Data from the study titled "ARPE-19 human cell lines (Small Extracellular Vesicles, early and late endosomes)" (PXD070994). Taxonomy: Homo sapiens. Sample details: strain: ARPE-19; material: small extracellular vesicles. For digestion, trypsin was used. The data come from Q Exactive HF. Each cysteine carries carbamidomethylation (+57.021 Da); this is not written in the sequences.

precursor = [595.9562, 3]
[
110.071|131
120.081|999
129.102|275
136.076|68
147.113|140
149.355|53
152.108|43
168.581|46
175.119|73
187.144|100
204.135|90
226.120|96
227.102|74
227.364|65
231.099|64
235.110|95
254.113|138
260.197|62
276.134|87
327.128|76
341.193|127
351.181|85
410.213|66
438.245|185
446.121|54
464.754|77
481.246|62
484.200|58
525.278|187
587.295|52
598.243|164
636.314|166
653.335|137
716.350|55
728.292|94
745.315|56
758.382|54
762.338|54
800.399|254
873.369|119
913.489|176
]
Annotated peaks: 147.11 is y(1) +K; 204.14 is y(2) +G; 341.19 is y(3) +H; 438.25 is y(4) +P; 525.28 is y(5) +S; 653.34 is y(6) +Q; 800.40 is y(7) +F; 913.49 is y(8) +L; 484.20 is b(4); 598.24 is b(5) +N; 745.32 is b(6) +F; 873.37 is b(7) +Q; 129.10 is y(1)-H2O; 636.31 is y(6)-NH3; 254.11 is b(2)-H2O; 728.29 is b(6)-NH3; 276.13 is internal FQ; 327.13 is internal PDN; 110.07 is immonium H; 120.08 is immonium F
Assignment: (+27.99)-DKPDNFQLFQSPHGK (80%)
Neutral mass: 1784.847 Da